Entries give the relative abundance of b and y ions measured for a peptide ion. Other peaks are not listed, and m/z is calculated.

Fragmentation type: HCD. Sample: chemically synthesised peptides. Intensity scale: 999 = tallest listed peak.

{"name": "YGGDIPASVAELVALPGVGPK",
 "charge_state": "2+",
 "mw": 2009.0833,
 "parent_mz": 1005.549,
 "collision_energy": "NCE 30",
 "mz": [147.113, 221.092, 244.166, 278.114, 301.187, 393.140, 400.255, 506.225, 554.330, 667.414, 738.451, 752.940, 837.519, 860.415, 931.452, 950.603, 1060.495, 1079.646, 1150.683, 1249.751, 1336.783, 1407.821, 1504.873],
 "rel": [27, 67, 46, 61, 154, 904, 38, 198, 999, 239, 400, 167, 299, 58, 43, 198, 44, 168, 383, 88, 131, 53, 593],
 "label": ["y1", "b2", "y2", "b3", "y3", "b4", "y4", "b5", "y6", "y7", "y8", "y16++", "y9", "b9", "b10", "y10", "b11", "y11", "y12", "y13", "y14", "y15", "y16"]}

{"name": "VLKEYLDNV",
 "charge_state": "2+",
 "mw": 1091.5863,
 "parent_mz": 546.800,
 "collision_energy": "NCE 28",
 "mz": [118.086, 213.160, 232.129, 341.255, 347.156, 488.261, 497.266, 633.361, 746.445, 861.472, 880.441, 975.515, 993.525],
 "rel": [745, 522, 385, 71, 157, 524, 102, 103, 248, 673, 999, 640, 308],
 "label": ["y1", "b2", "y2", "b3", "y3", "b8++", "y8++", "b5", "b6", "b7", "y7", "b8", "y8"]}

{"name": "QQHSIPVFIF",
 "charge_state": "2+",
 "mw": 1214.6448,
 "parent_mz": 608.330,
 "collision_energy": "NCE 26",
 "mz": [166.086, 257.124, 279.170, 346.180, 394.183, 395.714, 426.239, 469.248, 481.215, 525.307, 525.790, 594.299, 622.360, 691.352, 790.421, 937.489, 1050.573],
 "rel": [134, 7, 334, 36, 15, 133, 44, 712, 24, 5, 155, 301, 115, 9, 368, 999, 86],
 "label": ["y1", "b2", "y2", "b6++", "b3", "b7++", "y3", "b8++", "b4", "y4", "b9++", "b5", "y5", "b6", "b7", "b8", "b9"]}

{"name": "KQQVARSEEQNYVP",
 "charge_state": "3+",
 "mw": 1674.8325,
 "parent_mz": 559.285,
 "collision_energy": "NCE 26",
 "mz": [116.071, 215.139, 385.219, 464.254, 528.775, 592.805, 649.826, 731.358, 780.892],
 "rel": [671, 55, 13, 21, 70, 177, 999, 991, 716],
 "label": ["y1", "y2", "b3", "b8++", "b9++", "b10++", "b11++", "b12++", "b13++"]}

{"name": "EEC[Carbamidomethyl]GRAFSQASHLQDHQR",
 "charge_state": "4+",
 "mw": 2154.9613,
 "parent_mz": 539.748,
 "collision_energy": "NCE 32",
 "mz": [175.119, 220.622, 259.092, 303.178, 311.827, 340.837, 398.707, 440.236, 467.236, 510.752, 534.576, 546.271, 555.263, 560.949, 579.956, 610.300, 633.299, 653.816, 676.314, 683.322, 727.350, 737.331, 796.406, 933.465, 1020.497],
 "rel": [313, 80, 66, 195, 57, 68, 114, 689, 502, 516, 66, 652, 314, 75, 895, 135, 999, 557, 312, 592, 112, 78, 453, 129, 115],
 "label": ["y1", "y3++", "b2", "y2", "y7+++", "y8+++", "y6++", "y3", "y7++", "y8++", "b14+++", "y9++", "y4", "y14+++", "y15+++", "y10++", "y16+++", "y11++", "y17+++", "y5", "y12++", "b13++", "y6", "y7", "y8"]}

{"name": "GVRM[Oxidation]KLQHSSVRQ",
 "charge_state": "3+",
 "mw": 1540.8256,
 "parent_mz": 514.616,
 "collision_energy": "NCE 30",
 "mz": [147.076, 351.210, 357.188, 402.246, 483.769, 489.278, 576.310, 588.329, 713.369, 829.471, 841.427],
 "rel": [119, 124, 598, 69, 533, 402, 999, 162, 541, 123, 88],
 "label": ["y1", "b6++", "y6++", "y3", "b8++", "y4", "y5", "b5", "y6", "b7", "y7"]}

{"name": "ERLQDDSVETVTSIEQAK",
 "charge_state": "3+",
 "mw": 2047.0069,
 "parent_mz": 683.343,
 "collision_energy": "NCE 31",
 "mz": [147.113, 218.150, 286.151, 346.208, 388.711, 422.693, 472.228, 475.251, 527.294, 536.749, 587.273, 588.335, 642.321, 675.367, 687.331, 757.348, 776.415, 844.380, 875.483, 943.448, 976.531, 1072.491, 1105.573, 1173.538, 1272.607],
 "rel": [48, 73, 16, 95, 15, 60, 41, 200, 80, 19, 89, 202, 68, 394, 40, 139, 999, 479, 174, 374, 219, 229, 111, 116, 17],
 "label": ["y1", "y2", "b2", "y3", "y7++", "b7++", "b8++", "y4", "b4", "b9++", "b10++", "y5", "b5", "y6", "b12++", "b6", "y7", "b7", "y8", "b8", "y9", "b9", "y10", "b10", "b11"]}